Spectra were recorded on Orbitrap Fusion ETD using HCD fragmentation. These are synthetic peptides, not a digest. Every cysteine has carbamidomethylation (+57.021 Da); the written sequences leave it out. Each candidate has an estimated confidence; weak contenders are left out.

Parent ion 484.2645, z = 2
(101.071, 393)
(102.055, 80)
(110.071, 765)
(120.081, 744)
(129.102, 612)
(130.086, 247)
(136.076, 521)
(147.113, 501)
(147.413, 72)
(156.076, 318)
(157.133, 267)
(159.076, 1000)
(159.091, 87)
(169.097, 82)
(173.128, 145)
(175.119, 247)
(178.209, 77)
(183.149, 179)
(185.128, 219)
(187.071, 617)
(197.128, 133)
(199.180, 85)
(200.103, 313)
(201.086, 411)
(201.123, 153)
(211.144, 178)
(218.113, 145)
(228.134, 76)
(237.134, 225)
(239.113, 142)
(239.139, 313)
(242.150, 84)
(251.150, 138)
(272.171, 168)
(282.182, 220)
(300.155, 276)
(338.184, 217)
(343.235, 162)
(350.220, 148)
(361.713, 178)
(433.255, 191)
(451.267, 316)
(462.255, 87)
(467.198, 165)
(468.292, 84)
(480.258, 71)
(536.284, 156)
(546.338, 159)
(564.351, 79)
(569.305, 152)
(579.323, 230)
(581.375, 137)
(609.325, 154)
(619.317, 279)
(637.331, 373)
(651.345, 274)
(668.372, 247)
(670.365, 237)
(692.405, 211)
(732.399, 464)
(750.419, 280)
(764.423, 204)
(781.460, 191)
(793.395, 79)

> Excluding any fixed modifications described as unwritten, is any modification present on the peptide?
None to report.

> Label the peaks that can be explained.
218.113 -> y2 +QA; 569.305 -> y5 +HTL; 668.372 -> y6 +V; 781.460 -> y7 +I; 187.071 -> b2 +DA; 300.155 -> b3 +I; 536.284 -> b5 +VH; 637.331 -> b6 +T; 750.419 -> b7 +L; 200.103 -> y2-H2O; 201.086 -> y2-NH3; 651.345 -> y6-NH3; 764.423 -> y7-NH3; 619.317 -> b6-H2O; 732.399 -> b7-H2O; 159.076 -> a2; 338.184 -> int. VHT; 350.220 -> int. IVH; 451.267 -> int. IVHT; 480.258 -> int. HTLQ; 101.071 -> imm Q; 110.071 -> imm H

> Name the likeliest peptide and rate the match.
DAIVHTLQA 0.99

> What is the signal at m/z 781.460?
That peak, m/z 781.460, is y7: the last 7 residues (IVHTLQA), charge 1+.

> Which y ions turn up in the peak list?
y2, y5, y6 and y7.

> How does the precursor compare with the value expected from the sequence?
Calculation gives m/z 484.2640, hence an error of +1.0 ppm.